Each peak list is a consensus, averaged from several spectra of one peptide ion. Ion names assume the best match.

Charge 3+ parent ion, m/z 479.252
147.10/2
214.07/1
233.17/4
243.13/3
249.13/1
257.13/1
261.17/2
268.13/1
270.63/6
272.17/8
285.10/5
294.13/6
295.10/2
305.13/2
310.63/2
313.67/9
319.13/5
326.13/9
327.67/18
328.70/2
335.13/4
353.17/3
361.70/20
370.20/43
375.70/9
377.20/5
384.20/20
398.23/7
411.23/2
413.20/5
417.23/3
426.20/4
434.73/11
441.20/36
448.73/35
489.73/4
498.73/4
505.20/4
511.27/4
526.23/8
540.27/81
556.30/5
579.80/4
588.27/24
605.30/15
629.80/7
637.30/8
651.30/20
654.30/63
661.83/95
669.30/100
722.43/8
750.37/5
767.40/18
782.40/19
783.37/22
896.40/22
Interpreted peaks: 669.30 y5; 661.83 y10^2; 540.27 y4; 654.30 b5; 370.20 a3; 441.20 y3; 448.73 b7^2; 588.27 y9^2; 896.40 b7; 384.20 b6^2; 651.30 y5-H2O; 782.40 y6; 767.40 b6; 327.67 b5^2; 375.70 b6-NH3^2 or b6-H2O^2; 326.13 y5-H2O^2; 637.30 b5-NH3 or b10-NH3^2; 526.23 b4; 398.23 b3; 294.13 y2; 270.63 y4^2; 750.37 b6-NH3; 233.17 a2; 335.13 y5^2; 243.13 b2-H2O; 261.17 b2; 147.10 y1
Best candidate: IFHQQLEVFM[+15.9949]K
Confidence in the match: near certain, 99%
PTMs: oxidation on M10; Backbone bonds with an ion: 10 of 10; Taxon: Rattus norvegicus; Stretches of unproven order: none

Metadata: Biological source: Rattus norvegicus. Fragmentation mode: CID. Low-resolution MS/MS; allow 0.5 m/z on fragment masses.